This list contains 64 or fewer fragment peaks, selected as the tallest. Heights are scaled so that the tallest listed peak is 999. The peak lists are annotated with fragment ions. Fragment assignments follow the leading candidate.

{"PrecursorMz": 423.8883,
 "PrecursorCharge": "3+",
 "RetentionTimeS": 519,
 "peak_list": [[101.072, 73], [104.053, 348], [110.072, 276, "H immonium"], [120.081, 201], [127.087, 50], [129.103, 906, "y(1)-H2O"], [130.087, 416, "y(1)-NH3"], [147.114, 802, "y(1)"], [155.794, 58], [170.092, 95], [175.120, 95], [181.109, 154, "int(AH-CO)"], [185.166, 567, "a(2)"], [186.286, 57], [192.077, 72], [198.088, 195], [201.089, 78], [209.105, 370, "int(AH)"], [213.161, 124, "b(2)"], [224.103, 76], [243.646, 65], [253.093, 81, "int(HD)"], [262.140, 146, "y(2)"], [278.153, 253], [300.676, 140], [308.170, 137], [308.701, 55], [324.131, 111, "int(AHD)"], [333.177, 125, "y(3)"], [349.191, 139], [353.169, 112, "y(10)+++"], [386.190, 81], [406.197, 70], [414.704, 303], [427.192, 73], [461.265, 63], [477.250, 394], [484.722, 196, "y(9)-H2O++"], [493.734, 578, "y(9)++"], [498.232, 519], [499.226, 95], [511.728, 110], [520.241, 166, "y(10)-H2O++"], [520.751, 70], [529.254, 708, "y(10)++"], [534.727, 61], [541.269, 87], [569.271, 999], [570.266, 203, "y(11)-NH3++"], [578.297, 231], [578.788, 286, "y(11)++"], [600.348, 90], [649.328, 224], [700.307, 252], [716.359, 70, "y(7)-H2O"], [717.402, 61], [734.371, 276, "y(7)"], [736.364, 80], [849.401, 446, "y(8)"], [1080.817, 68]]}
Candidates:
1. LVAHDGSEKADK, 99%
PTMs: none; Monoisotopic mass: 1268.6361 Da; Error: +5.5 ppm; Share of listed intensity explained: 54%; Cleavages seen: 8 of 11; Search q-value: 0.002; Measured neutral mass: 1268.643 Da; Order not fixed by the main ion series: G6-K9

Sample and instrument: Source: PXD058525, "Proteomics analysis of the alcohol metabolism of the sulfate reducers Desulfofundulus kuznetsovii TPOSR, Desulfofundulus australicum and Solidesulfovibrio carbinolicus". Recorded for this sample: material: cells; genotype: wild type; treatment: electron donor: methanol; dose: 20 mM; medium: sulfate basal medium with cobalt and vitamin B12; time: mid-exponential phase. enzyme=trypsin. Precursors were fragmented using HCD; instrument: Orbitrap Exploris 480.